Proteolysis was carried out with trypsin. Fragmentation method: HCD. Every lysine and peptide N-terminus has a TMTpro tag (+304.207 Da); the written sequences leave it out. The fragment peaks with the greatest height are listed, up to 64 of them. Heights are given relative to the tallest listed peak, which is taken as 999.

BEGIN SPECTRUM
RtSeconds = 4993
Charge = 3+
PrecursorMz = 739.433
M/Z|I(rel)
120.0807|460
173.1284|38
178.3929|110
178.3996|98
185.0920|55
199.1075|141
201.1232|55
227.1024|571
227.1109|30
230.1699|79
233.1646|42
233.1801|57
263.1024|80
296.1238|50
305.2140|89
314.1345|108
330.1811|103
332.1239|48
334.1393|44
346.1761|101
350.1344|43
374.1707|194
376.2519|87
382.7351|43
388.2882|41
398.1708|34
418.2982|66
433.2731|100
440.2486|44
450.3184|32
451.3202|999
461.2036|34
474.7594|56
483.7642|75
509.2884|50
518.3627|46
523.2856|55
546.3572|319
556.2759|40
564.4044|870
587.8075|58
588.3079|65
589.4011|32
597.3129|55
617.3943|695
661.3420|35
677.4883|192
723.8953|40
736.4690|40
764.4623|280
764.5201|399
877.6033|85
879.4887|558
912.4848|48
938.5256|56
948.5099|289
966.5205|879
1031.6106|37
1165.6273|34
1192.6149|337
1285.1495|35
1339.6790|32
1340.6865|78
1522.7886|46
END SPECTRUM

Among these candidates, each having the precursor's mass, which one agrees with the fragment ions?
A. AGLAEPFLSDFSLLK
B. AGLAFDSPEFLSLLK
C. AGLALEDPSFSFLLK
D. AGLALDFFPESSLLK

Option B.

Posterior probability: 0.99
What each peak is: y1 (451.3202), y2 (564.4044), y3 (677.4883), y4 (764.5201), y5 (877.6033), b1 (376.2519), b2 (433.2731), b3 (546.3572), b4 (617.3943), b5 (764.4623), b6 (879.4887), b7 (966.5205), b9 (1192.6149), b10 (1339.6790), b7-H2O (948.5099), a3 (518.3627), a4 (589.4011), a5 (736.4690), a7 (938.5256), int. LS-CO (173.1284), int. SP (185.0920), int. PE-CO (199.1075), int. LS (201.1232), int. PE (227.1024), int. FD (263.1024), int. SPE-H2O (296.1238), int. SPE (314.1345), int. FDS-H2O (332.1239), int. AFD (334.1393), int. FDS (350.1344), int. PEF (374.1707), int. SPEF (461.2036), immonium F (120.0807), whole tag (305.2140)